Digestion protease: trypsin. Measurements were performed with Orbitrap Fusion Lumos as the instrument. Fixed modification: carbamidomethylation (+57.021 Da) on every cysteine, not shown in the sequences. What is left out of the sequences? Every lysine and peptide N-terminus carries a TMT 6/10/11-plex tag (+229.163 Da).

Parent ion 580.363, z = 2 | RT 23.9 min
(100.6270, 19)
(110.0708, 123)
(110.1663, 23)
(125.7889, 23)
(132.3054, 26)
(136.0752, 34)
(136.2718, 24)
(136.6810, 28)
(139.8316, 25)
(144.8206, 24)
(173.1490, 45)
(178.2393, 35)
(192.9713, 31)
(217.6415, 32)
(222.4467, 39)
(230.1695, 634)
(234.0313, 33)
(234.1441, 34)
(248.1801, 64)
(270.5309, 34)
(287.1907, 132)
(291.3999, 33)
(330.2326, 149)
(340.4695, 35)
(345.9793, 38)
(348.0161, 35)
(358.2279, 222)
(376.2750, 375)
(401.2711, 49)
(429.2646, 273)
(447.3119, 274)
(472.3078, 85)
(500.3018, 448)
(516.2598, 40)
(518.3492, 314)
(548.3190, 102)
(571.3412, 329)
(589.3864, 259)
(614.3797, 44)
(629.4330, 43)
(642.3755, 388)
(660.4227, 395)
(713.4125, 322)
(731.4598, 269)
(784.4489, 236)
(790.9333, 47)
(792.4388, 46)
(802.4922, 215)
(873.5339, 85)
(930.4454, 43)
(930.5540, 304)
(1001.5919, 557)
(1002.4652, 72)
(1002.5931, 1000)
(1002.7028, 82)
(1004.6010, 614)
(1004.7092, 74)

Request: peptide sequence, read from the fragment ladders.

For precursor m/z 580.363 and charge 2+: neutral mass 1158.711 Da.

y ladder, starting at 19.018 for water plus a proton, read from the C-terminus:
y1 376.2750: +357.2572 = K(+229.16)
y2 447.3119: +71.0369 = A
y3 518.3492: +71.0373 = A
y4 589.3864: +71.0372 = A
y5 660.4227: +71.0363 = A
y6 731.4598: +71.0371 = A
y7 802.4922: +71.0324 = A
y8 873.5339: +71.0417 = A
Step from the last y ion to MH+: 286.18 = G with the terminal +229.16

b series, N-terminal residue first, counted from a proton (1.007):
b1 287.1907: +286.1834 = G with the terminal +229.16
b2 358.2279: +71.0372 = A
b3 429.2646: +71.0367 = A
b4 500.3018: +71.0372 = A
b5 571.3412: +71.0394 = A
b6 642.3755: +71.0343 = A
b7 713.4125: +71.0370 = A
b8 784.4489: +71.0364 = A
How far from the last b ion to MH+ minus water? 357.26 = K(+229.16)

The matched peptide reads GAAAAAAAK and has a calculated mass of 1158.713 Da.

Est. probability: 99%
Annotated peaks: {"230.1695": "whole tag", "287.1907": "b1", "330.2326": "a2", "358.2279": "b2", "376.2750": "y1", "401.2711": "a3", "429.2646": "b3", "447.3119": "y2", "472.3078": "a4", "500.3018": "b4", "518.3492": "y3", "571.3412": "b5", "589.3864": "y4", "614.3797": "a6", "642.3755": "b6", "660.4227": "y5", "713.4125": "b7", "731.4598": "y6", "784.4489": "b8", "802.4922": "y7", "873.5339": "y8"}